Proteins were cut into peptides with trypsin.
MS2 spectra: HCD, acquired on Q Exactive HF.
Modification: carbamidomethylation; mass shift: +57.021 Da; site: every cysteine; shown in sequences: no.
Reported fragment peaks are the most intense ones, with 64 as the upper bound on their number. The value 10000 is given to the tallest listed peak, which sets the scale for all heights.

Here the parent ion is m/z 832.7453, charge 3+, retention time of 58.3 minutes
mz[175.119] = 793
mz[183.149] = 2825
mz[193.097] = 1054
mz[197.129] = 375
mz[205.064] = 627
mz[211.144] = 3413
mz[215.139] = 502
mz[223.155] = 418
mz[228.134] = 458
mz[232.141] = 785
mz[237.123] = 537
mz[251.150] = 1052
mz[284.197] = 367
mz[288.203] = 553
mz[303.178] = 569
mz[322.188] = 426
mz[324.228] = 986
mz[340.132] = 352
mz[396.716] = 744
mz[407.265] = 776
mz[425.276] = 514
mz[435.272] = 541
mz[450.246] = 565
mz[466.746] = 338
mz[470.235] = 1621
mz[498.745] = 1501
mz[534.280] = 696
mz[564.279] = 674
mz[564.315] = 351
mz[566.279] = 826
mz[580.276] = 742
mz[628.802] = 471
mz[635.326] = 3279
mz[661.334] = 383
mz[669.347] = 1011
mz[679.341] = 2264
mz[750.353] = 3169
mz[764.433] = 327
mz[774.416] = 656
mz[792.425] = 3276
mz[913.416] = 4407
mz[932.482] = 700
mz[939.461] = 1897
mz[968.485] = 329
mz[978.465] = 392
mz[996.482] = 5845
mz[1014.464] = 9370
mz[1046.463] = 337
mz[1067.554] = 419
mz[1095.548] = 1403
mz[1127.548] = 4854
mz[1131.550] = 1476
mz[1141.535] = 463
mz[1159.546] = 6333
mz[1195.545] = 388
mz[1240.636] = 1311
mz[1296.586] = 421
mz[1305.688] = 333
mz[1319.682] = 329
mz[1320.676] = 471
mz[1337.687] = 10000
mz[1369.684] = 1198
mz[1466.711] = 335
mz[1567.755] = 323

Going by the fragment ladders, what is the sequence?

Neutral mass 2495.214 Da (precursor m/z 832.7453, 3+).

Stepping through the y ions from the C-terminus, beginning from water plus a proton (19.018):
y1 175.119: +156.101 = R
y2 232.141: +57.022 = G
y3 303.178: +71.037 = A
y4 450.246: +147.068 = F
y6 635.326: +185.080 = a gap, perhaps A + N, or G + Q
y7 750.353: +115.027 = D
y8 913.416: +163.063 = Y
y9 1014.464: +101.048 = T
y10 1127.548: +113.084 = L/I
y11 1240.636: +113.088 = L/I
y12 1337.687: +97.051 = P
From: last y ion; to: whole peptide (MH+); difference: 1158.53 = a gap, not read here

b-ion ladder, read starting at the N-terminus, from a single proton (1.007):
b2 251.150: +250.143 = a gap, perhaps H + L/I
b3 322.188: +71.038 = A
b4 435.272: +113.084 = L/I
b5 564.315: +129.043 = E
b6 679.341: +115.026 = D
b7 792.425: +113.084 = L/I
b8 939.461: +147.036 = M(+15.99)
b9 996.482: +57.021 = G
b10 1159.546: +163.064 = Y
b12 1369.684: +210.138 = a gap, perhaps L/I + P

Reading, N- to C-terminus: <250.143>ALEDLM[Oxidation]GYPLLTYD<185.080>FAGR (unresolved stretches are given as masses). L is written for L/I.

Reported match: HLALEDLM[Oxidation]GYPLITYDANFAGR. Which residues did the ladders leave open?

HL weighs 250.143, for the gap of 250.143.
AN weighs 185.080, for the gap of 185.080.
The peptide's calculated mass is 2495.215 Da.

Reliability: almost certain
Explained peaks: 175.12 is y1+, 183.15 is internal-PL-CO, 197.13 is internal-IT-H2O, 205.06 is internal-M[Oxidation]G, 211.14 is internal-PL, 215.14 is internal-IT, 223.16 is a2+, 232.14 is y2+, 251.15 is b2+, 303.18 is y3+, 322.19 is b3+, 324.23 is internal-PLI, 396.72 is b7++, 425.28 is internal-PLIT, 435.27 is b4+, 450.25 is y4+, 470.24 is b8++, 498.75 is b9++, 564.32 is b5+, 580.28 is b10++, 628.80 is b11++, 635.33 is y6+, 661.33 is b6-H2O+, 669.35 is y12++, 679.34 is b6+, 750.35 is y7+, 764.43 is a7+, 774.42 is b7-H2O+, 792.43 is b7+, 913.42 is y8+, 932.48 is b9-CH4SO+, 939.46 is b8+, 968.49 is a9+, 978.47 is b9-H2O+, 996.48 is b9+, 1014.46 is y9+, 1095.55 is b10-CH4SO+, 1127.55 is y10+, 1131.55 is a10+, 1141.54 is b10-H2O+, 1159.55 is b10+, 1240.64 is y11+, 1305.69 is b12-CH4SO+, 1319.68 is y12-H2O+, 1320.68 is y12-H2O+ iso1, 1337.69 is y12+, 1369.68 is b12+